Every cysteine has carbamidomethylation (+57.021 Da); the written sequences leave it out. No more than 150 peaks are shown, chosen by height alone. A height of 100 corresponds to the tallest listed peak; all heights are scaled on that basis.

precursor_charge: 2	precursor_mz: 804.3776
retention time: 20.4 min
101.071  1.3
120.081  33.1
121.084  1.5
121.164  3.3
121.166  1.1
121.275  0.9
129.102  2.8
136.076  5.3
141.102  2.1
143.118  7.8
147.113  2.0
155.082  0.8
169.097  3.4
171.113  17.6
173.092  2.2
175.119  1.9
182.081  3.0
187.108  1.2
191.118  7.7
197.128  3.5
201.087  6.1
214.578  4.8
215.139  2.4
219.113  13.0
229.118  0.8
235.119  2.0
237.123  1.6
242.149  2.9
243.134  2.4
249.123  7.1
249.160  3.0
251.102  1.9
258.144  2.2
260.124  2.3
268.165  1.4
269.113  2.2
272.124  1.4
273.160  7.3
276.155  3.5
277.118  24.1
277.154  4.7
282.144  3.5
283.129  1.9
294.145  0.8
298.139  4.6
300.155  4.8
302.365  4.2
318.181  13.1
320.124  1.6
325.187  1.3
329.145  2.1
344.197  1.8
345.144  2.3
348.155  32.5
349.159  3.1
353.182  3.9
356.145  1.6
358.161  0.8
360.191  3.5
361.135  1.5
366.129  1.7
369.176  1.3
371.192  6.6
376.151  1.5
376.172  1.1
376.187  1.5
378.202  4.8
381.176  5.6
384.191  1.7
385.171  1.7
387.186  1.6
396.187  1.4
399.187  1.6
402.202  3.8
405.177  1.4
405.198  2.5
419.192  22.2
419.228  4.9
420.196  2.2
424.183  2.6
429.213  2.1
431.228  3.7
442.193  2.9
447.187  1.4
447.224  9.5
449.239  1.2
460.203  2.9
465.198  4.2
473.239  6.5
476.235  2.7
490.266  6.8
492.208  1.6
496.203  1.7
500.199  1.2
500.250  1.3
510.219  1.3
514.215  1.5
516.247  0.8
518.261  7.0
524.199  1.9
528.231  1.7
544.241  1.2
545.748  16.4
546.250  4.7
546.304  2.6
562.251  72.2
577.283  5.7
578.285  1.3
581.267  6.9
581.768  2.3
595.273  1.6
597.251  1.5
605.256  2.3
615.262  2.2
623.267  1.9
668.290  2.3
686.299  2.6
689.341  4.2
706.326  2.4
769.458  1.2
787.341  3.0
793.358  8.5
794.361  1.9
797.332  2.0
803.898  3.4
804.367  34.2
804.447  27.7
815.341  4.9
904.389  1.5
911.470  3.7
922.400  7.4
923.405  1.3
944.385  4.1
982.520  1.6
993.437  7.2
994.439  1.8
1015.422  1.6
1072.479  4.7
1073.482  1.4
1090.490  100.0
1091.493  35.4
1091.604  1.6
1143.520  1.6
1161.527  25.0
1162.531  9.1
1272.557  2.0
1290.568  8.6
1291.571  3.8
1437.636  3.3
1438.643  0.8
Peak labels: 120.081 imm. F | 121.084 imm. F M+1 | 129.102 y1-H2O+ | 141.102 int. AP-CO | 143.118 a2+ | 147.113 y1+ | 155.082 int. TA-H2O | 169.097 int. AP | 171.113 b2+ | 173.092 int. TA | 191.118 int. AF-CO | 201.087 int. EA | 219.113 int. AF | 249.123 int. FE-CO | 258.144 y2-H2O+ | 276.155 y2+ | 277.118 int. FE | 298.139 int. EAP | 318.181 b3+ | 348.155 int. AFE | 349.159 int. AFE M+1 | 369.176 int. EAPA | 385.171 int. PAES | 387.186 y3-H2O+ | 405.198 y3+ | 419.192 int. AFEA | 419.228 a4+ | 420.196 int. AFEA M+1 | 429.213 b4-H2O+ | 447.224 b4+ | 476.235 y4+ | 490.266 a5+ | 500.250 b5-H2O+ | 514.215 int. PAESE | 518.261 b5+ | 545.748 y10++ | 546.250 y10++ M+1 | 577.283 y5+ | 578.285 y5+ M+1 | 581.267 y11++ | 581.768 y11++ M+1 | 615.262 int. PAESET | 706.326 y6+ | 793.358 y7+ | 794.361 y7+ M+1 | 904.389 y8-H2O+ | 922.400 y8+ | 923.405 y8+ M+1 | 993.437 y9+ | 994.439 y9+ M+1 | 1072.479 y10-H2O+ | 1073.482 y10-H2O+ M+1 | 1090.490 y10+ | 1091.493 y10+ M+1 | 1143.520 y11-H2O+ | 1161.527 y11+ | 1162.531 y11+ M+1 | 1272.557 y12-H2O+ | 1290.568 y12+ | 1291.571 y12+ M+1 | 1437.636 y13+ | 1438.643 y13+ M+1
Candidate peptides: {"VAFEAPAESETAEEK": "confident"}
Modified residues: none | Calculated mass: 1606.7362 Da | Cleavages seen: 13 of 14 | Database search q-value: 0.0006 | Observed mass: 1606.741 Da | Order not shown by the fragments: V1-A2

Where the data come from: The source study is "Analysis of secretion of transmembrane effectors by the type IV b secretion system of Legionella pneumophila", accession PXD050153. Sample: Legionella pneumophila. Protease: trypsin. Spectra from Q Exactive, fragmentation method HCD.